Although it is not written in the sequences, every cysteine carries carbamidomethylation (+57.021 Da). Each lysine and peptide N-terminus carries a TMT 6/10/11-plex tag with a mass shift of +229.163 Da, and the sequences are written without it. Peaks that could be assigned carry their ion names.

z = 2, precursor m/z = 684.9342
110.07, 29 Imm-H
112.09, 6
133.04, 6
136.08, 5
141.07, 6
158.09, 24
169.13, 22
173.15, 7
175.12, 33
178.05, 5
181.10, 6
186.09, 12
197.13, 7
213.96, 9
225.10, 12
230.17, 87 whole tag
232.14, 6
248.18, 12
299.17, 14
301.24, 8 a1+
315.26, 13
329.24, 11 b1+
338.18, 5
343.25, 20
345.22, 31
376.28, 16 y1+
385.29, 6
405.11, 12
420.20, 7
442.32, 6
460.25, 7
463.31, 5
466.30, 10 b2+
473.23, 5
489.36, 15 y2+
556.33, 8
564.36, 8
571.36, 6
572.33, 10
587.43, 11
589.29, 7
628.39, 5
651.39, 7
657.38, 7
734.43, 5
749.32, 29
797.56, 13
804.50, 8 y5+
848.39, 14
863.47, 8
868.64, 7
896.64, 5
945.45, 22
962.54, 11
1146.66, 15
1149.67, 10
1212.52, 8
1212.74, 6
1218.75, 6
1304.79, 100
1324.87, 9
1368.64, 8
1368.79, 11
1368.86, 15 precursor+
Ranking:
* VHVTVDLK, probability 0.90
Formula: C57[13C]8H111N13[15N]2O16 | Theoretical neutral mass: 1367.8542 Da | Precursor mass error: -0.3 ppm | Source protein: GDP-mannose 4,6 dehydratase (GMDS, O60547) | Residues: 315-322 | Species: Homo sapiens | Measured neutral mass: 1367.854 Da

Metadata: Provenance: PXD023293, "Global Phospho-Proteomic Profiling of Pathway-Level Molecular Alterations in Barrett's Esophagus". Origin (species): Homo sapiens. Sample conditions: material: esophageal biopsy; multiplexed: Barrett's esophagus, paired adjacent normal and non-Barrett's control biopsies. Proteins were cut into peptides with trypsin. Mass spectrometer: Q Exactive HF-X. Fragments with a clear isotope pattern were recalculated as singly charged ions.